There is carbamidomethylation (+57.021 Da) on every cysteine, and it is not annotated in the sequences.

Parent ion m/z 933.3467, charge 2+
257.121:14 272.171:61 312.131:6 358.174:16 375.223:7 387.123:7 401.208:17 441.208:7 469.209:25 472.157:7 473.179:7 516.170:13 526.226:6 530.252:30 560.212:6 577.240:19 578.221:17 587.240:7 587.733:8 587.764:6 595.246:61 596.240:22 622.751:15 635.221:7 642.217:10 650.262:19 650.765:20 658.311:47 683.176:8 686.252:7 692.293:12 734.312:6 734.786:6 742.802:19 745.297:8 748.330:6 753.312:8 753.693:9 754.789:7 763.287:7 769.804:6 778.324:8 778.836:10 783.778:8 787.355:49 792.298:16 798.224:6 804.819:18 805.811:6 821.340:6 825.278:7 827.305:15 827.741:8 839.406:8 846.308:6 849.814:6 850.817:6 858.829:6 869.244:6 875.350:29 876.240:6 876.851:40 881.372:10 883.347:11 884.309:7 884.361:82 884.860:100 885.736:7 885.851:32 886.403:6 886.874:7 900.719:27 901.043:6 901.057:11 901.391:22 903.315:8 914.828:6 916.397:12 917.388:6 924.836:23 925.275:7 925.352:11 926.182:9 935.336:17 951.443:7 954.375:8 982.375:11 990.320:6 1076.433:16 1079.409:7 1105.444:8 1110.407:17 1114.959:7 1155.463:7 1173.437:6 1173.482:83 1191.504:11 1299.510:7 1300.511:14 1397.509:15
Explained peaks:
y2 272.171
internal TAGQ 358.174
y3 401.208
a5 441.208
b5 469.209
internal PCEE 516.170
b6 526.226
y4 530.252
y9^2+ 587.240
b7-H3PO4 595.246
y11-H3PO4^2+ 650.262
y11-H3PO4^2+ M+1 650.765
y5 658.311
b8-H3PO4 692.293
y13-H3PO4^2+ 742.802
y12^2+ 763.287
y14-H3PO4^2+ 778.324
y6 787.355
y14^2+ 827.305
precursor-H3PO4^2+ 884.361
precursor-H3PO4^2+ M+1 884.860
y7 916.397
precursor-NH3^2+ 924.836
y8 1076.433
b11-H3PO4 1110.407
y9-H2O 1155.463
y9 1173.482
y11-H3PO4 1299.510
y11 1397.509
Peptide call: [Gln->pyro-Glu]-QTAGQGS[Phospho]PCEEQEEPR (almost certain, 99%)
Modified residues: cyclisation to pyroglutamate on the N-terminus and phosphorylation on S7; Calculated mass: 1864.6935 Da; Intensity explained: 53%; Cleavages seen: 12 of 15; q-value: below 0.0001; Source protein: Histone-lysine N-methyltransferase 2D (KMT2D, O14686); Organism: Homo sapiens; Neutral mass: 1864.679 Da; Order not shown by the fragments: Q1-T2, A3-G4, P15-R16

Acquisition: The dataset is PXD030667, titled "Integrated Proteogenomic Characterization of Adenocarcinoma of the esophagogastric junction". The sample derives from Homo sapiens. For digestion, trypsin was used. Acquisition instrument: autoflex.